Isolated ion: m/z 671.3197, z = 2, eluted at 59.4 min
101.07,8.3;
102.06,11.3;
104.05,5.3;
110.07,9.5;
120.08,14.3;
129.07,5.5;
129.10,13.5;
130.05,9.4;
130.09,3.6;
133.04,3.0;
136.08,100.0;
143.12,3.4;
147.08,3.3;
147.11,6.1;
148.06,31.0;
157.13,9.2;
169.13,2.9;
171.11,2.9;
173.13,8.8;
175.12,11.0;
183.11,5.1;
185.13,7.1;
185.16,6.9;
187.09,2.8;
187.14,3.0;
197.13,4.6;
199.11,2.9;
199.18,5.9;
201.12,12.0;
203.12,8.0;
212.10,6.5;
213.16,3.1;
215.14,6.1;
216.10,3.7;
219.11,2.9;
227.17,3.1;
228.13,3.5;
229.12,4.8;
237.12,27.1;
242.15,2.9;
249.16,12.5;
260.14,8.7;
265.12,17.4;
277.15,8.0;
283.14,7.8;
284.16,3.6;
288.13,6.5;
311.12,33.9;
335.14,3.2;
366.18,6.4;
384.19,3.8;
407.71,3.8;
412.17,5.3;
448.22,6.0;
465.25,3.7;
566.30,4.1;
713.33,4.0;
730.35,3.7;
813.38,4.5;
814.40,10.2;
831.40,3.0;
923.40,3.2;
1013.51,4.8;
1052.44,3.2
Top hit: LYGNPNATVTYE - 0.99
PTMs: none; Molecular formula: C60H88N14O21; Calculated mass: 1340.6248 Da; Error: +0.0 ppm; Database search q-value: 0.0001; Neutral mass: 1340.625 Da
Assigned peaks:
101.07,8.3 n/a;
102.06,11.3 immonium E;
104.05,5.3 n/a;
110.07,9.5 n/a;
120.08,14.3 n/a;
129.07,5.5 n/a;
129.10,13.5 n/a;
130.05,9.4 y1-18;
130.09,3.6 n/a;
133.04,3.0 n/a;
136.08,100.0 immonium Y;
143.12,3.4 n/a;
147.08,3.3 n/a;
147.11,6.1 n/a;
148.06,31.0 y1;
157.13,9.2 n/a;
169.13,2.9 n/a;
171.11,2.9 n/a;
173.13,8.8 internal TV-28;
175.12,11.0 n/a;
183.11,5.1 internal TV-18;
185.13,7.1 n/a;
185.16,6.9 n/a;
187.09,2.8 n/a;
187.14,3.0 n/a;
197.13,4.6 n/a;
199.11,2.9 n/a;
199.18,5.9 n/a;
201.12,12.0 internal TV;
203.12,8.0 n/a;
212.10,6.5 internal NP;
213.16,3.1 n/a;
215.14,6.1 n/a;
216.10,3.7 n/a;
219.11,2.9 n/a;
227.17,3.1 n/a;
228.13,3.5 n/a;
229.12,4.8 n/a;
237.12,27.1 internal TY-28;
242.15,2.9 n/a;
249.16,12.5 a2;
260.14,8.7 n/a;
265.12,17.4 internal TY;
277.15,8.0 b2;
283.14,7.8 internal PNA;
284.16,3.6 n/a;
288.13,6.5 n/a;
311.12,33.9 y2;
335.14,3.2 internal YGN;
366.18,6.4 n/a;
384.19,3.8 internal PNAT;
407.71,3.8 n/a;
412.17,5.3 y3;
448.22,6.0 b4;
465.25,3.7 n/a;
566.30,4.1 n/a;
713.33,4.0 b7-17;
730.35,3.7 b7;
813.38,4.5 b8-18;
814.40,10.2 n/a;
831.40,3.0 b8;
923.40,3.2 n/a;
1013.51,4.8 b10-18;
1052.44,3.2 n/a

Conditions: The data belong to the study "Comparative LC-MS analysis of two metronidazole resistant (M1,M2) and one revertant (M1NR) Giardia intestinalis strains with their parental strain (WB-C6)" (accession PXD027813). Species of origin: Giardia lamblia ATCC 50803. Sample conditions: material: trophozoite cells; medium: TYI-S-33; strain: WB-C6; genotype: parental, metronidazole sensitive. The enzyme used for digestion was trypsin. The fragmentation method was HCD, and the measurements were made on Q Exactive Plus.